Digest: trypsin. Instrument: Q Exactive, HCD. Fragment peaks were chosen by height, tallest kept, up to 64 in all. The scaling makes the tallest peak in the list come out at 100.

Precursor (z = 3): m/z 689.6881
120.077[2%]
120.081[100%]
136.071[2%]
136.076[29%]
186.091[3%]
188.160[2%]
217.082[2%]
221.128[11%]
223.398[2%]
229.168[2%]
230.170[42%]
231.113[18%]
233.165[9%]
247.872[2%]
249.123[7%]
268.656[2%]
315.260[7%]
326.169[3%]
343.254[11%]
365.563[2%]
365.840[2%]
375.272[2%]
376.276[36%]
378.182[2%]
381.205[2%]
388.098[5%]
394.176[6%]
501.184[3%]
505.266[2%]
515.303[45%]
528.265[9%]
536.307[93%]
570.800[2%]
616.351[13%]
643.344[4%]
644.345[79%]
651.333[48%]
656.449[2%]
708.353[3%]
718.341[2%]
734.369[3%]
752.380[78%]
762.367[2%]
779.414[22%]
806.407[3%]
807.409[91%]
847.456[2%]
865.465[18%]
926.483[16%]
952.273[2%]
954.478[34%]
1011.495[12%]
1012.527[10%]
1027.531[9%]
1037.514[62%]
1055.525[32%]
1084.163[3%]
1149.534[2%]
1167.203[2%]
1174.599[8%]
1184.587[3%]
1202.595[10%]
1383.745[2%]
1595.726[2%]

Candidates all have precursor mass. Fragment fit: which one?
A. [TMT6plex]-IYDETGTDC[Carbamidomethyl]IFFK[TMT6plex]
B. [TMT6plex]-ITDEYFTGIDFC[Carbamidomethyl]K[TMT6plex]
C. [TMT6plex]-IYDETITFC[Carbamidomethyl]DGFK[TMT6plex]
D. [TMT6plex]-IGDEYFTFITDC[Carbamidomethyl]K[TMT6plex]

Best fit: D

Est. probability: 99%
What each peak is: 376.276 -> y1, 536.307 -> y2, 268.656 -> y2^2+, 651.333 -> y3, 326.169 -> y3^2+, 752.380 -> y4, 865.465 -> y5, 1012.527 -> y6, 343.254 -> b1, 515.303 -> b3, 644.345 -> b4, 807.409 -> b5, 954.478 -> b6, 1055.525 -> b7, 1202.595 -> b8, 734.369 -> y4-18, 847.456 -> y5-18, 1037.514 -> b7-18, 1184.587 -> b8-18, 315.260 -> a1, 616.351 -> a4, 779.414 -> a5, 926.483 -> a6, 1027.531 -> a7, 1174.599 -> a8, 217.082 -> int TD, 221.128 -> int FT-28, 231.113 -> int FT-18, 249.123 -> int FT, 120.081 -> immonium F, 136.076 -> immonium Y, 230.170 -> cleaved tag